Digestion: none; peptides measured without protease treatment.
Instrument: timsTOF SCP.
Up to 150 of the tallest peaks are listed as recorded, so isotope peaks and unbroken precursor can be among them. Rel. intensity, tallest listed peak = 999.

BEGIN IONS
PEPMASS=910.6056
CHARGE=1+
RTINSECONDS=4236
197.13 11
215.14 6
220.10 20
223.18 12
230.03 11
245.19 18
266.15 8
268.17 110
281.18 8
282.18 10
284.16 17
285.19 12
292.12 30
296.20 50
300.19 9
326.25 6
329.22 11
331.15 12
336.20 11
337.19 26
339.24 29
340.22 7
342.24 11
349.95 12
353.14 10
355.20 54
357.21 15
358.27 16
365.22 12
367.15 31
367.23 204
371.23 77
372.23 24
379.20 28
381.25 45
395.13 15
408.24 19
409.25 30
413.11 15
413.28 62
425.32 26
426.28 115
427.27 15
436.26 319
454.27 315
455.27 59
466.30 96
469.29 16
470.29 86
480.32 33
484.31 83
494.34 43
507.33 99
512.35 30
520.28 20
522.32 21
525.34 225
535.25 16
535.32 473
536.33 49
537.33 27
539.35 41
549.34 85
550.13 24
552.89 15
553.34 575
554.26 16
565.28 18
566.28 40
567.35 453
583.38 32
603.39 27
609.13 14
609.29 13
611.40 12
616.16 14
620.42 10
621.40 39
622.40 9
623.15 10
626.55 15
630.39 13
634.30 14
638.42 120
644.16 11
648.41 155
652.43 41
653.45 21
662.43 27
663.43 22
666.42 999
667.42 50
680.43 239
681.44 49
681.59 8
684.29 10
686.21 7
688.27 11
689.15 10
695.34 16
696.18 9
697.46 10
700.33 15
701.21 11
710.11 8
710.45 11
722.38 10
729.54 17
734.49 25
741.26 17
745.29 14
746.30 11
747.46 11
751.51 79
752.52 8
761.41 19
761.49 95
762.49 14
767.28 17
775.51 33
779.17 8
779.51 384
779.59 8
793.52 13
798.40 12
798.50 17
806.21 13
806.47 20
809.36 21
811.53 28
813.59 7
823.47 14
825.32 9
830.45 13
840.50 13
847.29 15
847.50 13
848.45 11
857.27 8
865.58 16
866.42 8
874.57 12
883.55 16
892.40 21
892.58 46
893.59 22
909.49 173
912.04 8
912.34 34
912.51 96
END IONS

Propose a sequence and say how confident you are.
VPVASVLLL
Assignment confidence: confident

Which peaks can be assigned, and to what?
245.19 = y2, 358.27 = y3, 811.53 = y8, 197.13 = b2, 296.20 = b3, 367.23 = b4, 454.27 = b5, 553.34 = b6, 666.42 = b7, 779.51 = b8, 793.52 = y8-H2O, 436.26 = b5-H2O, 535.32 = b6-H2O, 648.41 = b7-H2O, 761.49 = b8-H2O, 339.24 = a4, 426.28 = a5, 525.34 = a6, 638.42 = a7, 751.51 = a8, 892.58 = precursor-H2O, 268.17 = int PVA, 282.18 = int SVL-H2O, 300.19 = int SVL, 326.25 = int VLL, 355.20 = int PVAS, 357.21 = int VASV, 371.23 = int ASVL, 413.28 = int SVLL, 567.35 = int PVASVL, 372.23 = int ASVL isotope, 427.27 = a5 isotope, 455.27 = b5 isotope, 536.33 = b6-H2O isotope, 537.33 = b6-H2O 2nd isotope, 667.42 = b7 isotope, 752.52 = a8 isotope, 762.49 = b8-H2O isotope, 893.59 = precursor-H2O isotope

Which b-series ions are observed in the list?
b2, b3, b4, b5, b6, b7 and b8.

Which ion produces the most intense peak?
m/z 666.42 corresponds to b7, i.e. the first 7 residues (VPVASVL), charge 1+.